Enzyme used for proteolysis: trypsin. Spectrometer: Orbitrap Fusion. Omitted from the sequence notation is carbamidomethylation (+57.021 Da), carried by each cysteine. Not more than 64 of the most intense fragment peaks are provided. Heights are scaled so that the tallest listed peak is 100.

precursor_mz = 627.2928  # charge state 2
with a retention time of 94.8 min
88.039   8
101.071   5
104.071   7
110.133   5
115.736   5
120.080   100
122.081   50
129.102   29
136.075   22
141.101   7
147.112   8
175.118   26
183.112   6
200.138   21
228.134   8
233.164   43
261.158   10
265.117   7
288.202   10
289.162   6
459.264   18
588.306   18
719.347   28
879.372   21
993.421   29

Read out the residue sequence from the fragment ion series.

In neutral form, the 2+ precursor at m/z 627.2928 has a mass of 1252.571 Da.

Stepping through the y ions from the C-terminus, beginning from water plus a proton (19.018):
y1 175.118: +156.100 = R
y2 289.162: +114.044 = N
y4 459.264: +170.102 = a gap that could be A + V, or G + L/I
y5 588.306: +129.042 = E
y6 719.347: +131.041 = M
y7 879.372: +160.025 = C(+57.02)
y8 993.421: +114.049 = N
What remains between the final y ion and the whole peptide (MH+)? 260.16 = a gap that could be F + L/I

What the steps support is [gap 260.16]NCME[gap 170.102]NR; they leave the rest open.

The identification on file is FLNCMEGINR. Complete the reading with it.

- FL: calculated 260.152, observed 260.16
- GI: calculated 170.106, observed 170.102
Whole peptide: calculated 1252.569 Da, measured 1252.571.

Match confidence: very high, 99%
Annotation:
- imm(F), 120.080
- a2, 233.164
- y8, 993.421
- y6, 719.347
- y1, 175.118
- y7, 879.372
- internal-LN-CO, 200.138
- y4, 459.264
- y5, 588.306
- b2, 261.158
- internal-LN, 228.134
- y2, 289.162